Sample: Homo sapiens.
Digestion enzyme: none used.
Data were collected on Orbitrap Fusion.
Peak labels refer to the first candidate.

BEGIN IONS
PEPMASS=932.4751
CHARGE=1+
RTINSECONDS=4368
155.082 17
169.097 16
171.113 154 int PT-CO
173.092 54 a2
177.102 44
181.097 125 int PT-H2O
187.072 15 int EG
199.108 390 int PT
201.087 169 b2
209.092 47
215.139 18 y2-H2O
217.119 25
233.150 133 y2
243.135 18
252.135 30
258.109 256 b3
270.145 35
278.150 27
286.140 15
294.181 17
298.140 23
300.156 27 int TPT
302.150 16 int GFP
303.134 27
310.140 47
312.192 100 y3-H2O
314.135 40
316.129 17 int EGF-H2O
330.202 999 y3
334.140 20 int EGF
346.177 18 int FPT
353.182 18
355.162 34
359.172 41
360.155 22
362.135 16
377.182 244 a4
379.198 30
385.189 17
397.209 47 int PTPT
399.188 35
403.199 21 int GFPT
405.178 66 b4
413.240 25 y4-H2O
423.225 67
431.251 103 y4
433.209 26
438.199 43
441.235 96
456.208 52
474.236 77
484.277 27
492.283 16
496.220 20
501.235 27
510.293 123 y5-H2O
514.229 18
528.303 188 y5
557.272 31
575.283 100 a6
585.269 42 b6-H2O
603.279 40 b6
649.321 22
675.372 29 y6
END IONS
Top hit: AEGFPTPTI
Est. probability: 99%
Next best: none in contention
Formula: C43H65N9O14 | Calculated monoisotopic mass: 931.4651 Da | Error: +2.9 ppm | Explained intensity: 75% | Bonds covered: 6 of 8 | Order not fixed by the main ion series: A1-E2, T8-I9